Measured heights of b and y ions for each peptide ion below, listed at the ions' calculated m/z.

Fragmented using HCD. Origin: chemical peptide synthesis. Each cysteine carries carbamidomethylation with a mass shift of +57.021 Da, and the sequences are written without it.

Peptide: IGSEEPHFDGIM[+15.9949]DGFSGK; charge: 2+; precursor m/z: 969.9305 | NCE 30
[
147.113/0.19 = y1
171.113/0.10 = b2
204.134/0.48 = y2
258.145/0.18 = b3
291.166/0.91 = y3
387.187/0.17 = b4
438.235/0.23 = y4
495.256/0.84 = y5
516.230/0.24 = b5
610.283/0.25 = y6
663.793/0.32 = y12++
712.319/1.00 = y13++
750.342/0.49 = b7
757.319/0.19 = y7
870.403/0.08 = y8
884.878/0.10 = y16++
897.410/0.36 = b8
913.388/0.18 = y17++
927.424/0.51 = y9
1012.437/0.35 = b9
1042.451/0.36 = y10
1069.458/0.28 = b10
1182.543/0.28 = b11
1189.519/0.38 = y11
1326.578/0.18 = y12
1423.631/0.68 = y13
1444.605/0.22 = b13
]

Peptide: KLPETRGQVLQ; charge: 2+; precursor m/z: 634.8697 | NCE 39
[
147.076/0.44 = y1
242.186/0.14 = b2
260.160/0.15 = y2
359.229/0.01 = y3
455.759/0.01 = b8++
505.293/0.01 = b9++
514.280/0.04 = y9++
561.835/0.01 = b10++
700.410/0.02 = y6
725.430/0.01 = b6
801.458/0.21 = y7
910.510/0.02 = b8
930.500/0.06 = y8
1009.579/0.04 = b9
1027.553/1.00 = y9
1122.663/0.01 = b10
1140.637/0.08 = y10
]

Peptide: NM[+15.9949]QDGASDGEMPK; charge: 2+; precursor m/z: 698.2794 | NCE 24
[
147.113/0.13 = y1
244.166/0.72 = y2
262.086/0.88 = b2
375.206/0.21 = y3
390.144/0.13 = b3
505.171/0.31 = b4
561.270/0.24 = y5
633.230/0.15 = b6
641.258/0.32 = y12++
676.297/0.18 = y6
763.329/0.59 = y7
891.388/0.71 = y9
1006.415/0.84 = y10
1134.473/1.00 = y11
]

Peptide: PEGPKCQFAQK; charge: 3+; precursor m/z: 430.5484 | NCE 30
[
147.113/1.00 = y1
227.103/0.33 = b2
275.171/0.19 = y2
284.124/0.19 = b3
335.155/0.10 = b6++
346.208/0.22 = y3
493.277/0.37 = y4
503.761/0.28 = y8++
509.272/0.12 = b5
532.271/0.86 = y9++
596.793/0.53 = y10++
621.336/0.15 = y5
781.366/0.26 = y6
]

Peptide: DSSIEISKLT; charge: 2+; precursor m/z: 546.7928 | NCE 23
[
120.066/0.42 = y1
203.066/0.16 = b2
233.150/0.22 = y2
290.098/0.17 = b3
345.705/0.02 = y6++
361.245/0.14 = y3
402.247/0.09 = y7++
403.182/0.18 = b4
430.722/0.22 = b8++
445.763/0.12 = y8++
448.277/0.40 = y4
487.264/0.07 = b9++
489.279/0.02 = y9++
532.225/0.27 = b5
561.361/0.44 = y5
645.309/0.21 = b6
690.403/1.00 = y6
732.341/0.12 = b7
803.487/0.22 = y7
860.436/0.29 = b8
890.519/0.17 = y8
973.520/0.39 = b9
]

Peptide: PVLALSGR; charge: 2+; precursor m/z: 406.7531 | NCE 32
[
175.119/0.04 = y1
197.128/0.39 = b2
232.140/0.02 = y2
308.692/0.01 = y6++
310.213/0.07 = b3
319.172/0.07 = y3
381.250/0.03 = b4
432.257/0.15 = y4
494.334/0.01 = b5
503.294/0.38 = y5
616.378/1.00 = y6
715.446/0.24 = y7
]

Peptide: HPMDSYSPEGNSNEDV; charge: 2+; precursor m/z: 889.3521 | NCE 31
[
118.086/0.15 = y1
233.113/0.31 = y2
235.119/0.67 = b2
362.156/0.13 = y3
568.218/0.16 = b5
731.282/0.29 = b6
818.314/1.00 = b7
960.391/0.19 = y9
1044.409/0.57 = b9
1101.431/0.16 = b10
]

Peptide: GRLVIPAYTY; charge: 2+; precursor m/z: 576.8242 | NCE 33
[
182.081/0.41 = y1
214.130/0.02 = b2
283.129/0.60 = y2
318.713/0.10 = b6++
354.232/0.06 = b7++
426.282/0.15 = b4
435.763/0.02 = b8++
446.192/0.02 = y3
486.287/0.06 = b9++
539.366/0.65 = b5
614.282/0.07 = y5
636.419/0.02 = b6
707.456/1.00 = b7
870.520/0.83 = b8
971.567/0.14 = b9
]

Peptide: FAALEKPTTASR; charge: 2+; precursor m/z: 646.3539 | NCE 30
[
175.119/0.06 = y1
219.113/0.27 = b2
262.151/0.01 = y2
290.150/0.48 = b3
333.188/0.01 = y3
380.719/0.05 = y7++
403.234/0.09 = b4
434.236/0.03 = y4
501.783/0.10 = y9++
532.277/0.08 = b5
535.283/0.02 = y5
537.301/0.31 = y10++
572.820/0.16 = y11++
632.336/1.00 = y6
660.372/0.01 = b6
760.431/0.36 = y7
889.474/0.42 = y8
1002.558/0.12 = y9
1073.595/0.10 = y10
]

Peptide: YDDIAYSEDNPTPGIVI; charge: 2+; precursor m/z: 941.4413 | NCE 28
[
132.102/0.06 = y1
231.170/0.54 = y2
394.124/0.41 = b3
498.329/1.00 = y5
507.209/0.09 = b4
578.246/0.27 = b5
599.376/0.04 = y6
696.429/0.21 = y7
741.309/0.22 = b6
810.472/0.09 = y8
1072.411/0.06 = b9
1141.573/0.11 = y11
1186.453/0.15 = b10
1384.554/0.12 = b12
1538.628/0.06 = b14
]

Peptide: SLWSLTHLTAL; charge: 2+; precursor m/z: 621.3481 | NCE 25
[
132.102/0.39 = y1
201.123/0.52 = b2
203.139/0.66 = y2
304.187/0.08 = y3
387.203/0.21 = b3
417.271/0.03 = y4
469.758/0.03 = b8++
474.235/0.09 = b4
520.282/0.14 = b9++
521.290/0.99 = y9++
554.330/0.13 = y5
555.801/0.07 = b10++
655.377/0.27 = y6
688.366/0.02 = b6
768.461/0.20 = y7
825.425/0.07 = b7
855.493/0.79 = y8
938.509/0.22 = b8
1039.557/0.64 = b9
1041.573/1.00 = y9
1110.594/0.30 = b10
]

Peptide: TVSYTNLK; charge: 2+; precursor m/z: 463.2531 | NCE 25
[
147.113/0.06 = y1
201.123/0.51 = b2
260.197/0.07 = y2
288.155/0.02 = b3
374.240/0.02 = y3
412.729/0.01 = y7++
475.287/0.04 = y4
638.351/0.05 = y5
725.383/1.00 = y6
824.451/0.02 = y7
]

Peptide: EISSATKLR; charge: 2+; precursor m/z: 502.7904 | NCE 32
[
175.119/0.10 = y1
243.134/0.08 = b2
259.176/0.01 = y4++
288.203/0.06 = y2
294.695/0.04 = y5++
330.166/0.01 = b3
338.211/0.08 = y6++
381.727/0.24 = y7++
416.298/0.07 = y3
438.269/0.04 = y8++
517.346/0.20 = y4
588.383/0.19 = y5
675.415/0.23 = y6
762.447/1.00 = y7
830.462/0.01 = b8
875.531/0.01 = y8
]

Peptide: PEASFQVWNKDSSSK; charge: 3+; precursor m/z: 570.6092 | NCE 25
[
147.113/0.05 = y1
227.103/0.26 = b2
234.145/0.01 = y2
298.140/0.09 = b3
383.190/0.01 = y7++
385.172/0.01 = b4
408.209/0.12 = y4
476.230/0.10 = y8++
523.236/0.05 = y5
525.764/0.05 = y9++
532.240/0.04 = b5
589.794/0.02 = y10++
651.331/0.04 = y6
651.809/0.10 = b11++
660.299/0.14 = b6
663.328/0.06 = y11++
706.844/0.18 = y12++
742.362/1.00 = y13++
759.367/0.11 = b7
765.374/0.16 = y7
806.884/0.59 = y14++
951.453/0.20 = y8
1050.521/0.05 = y9
]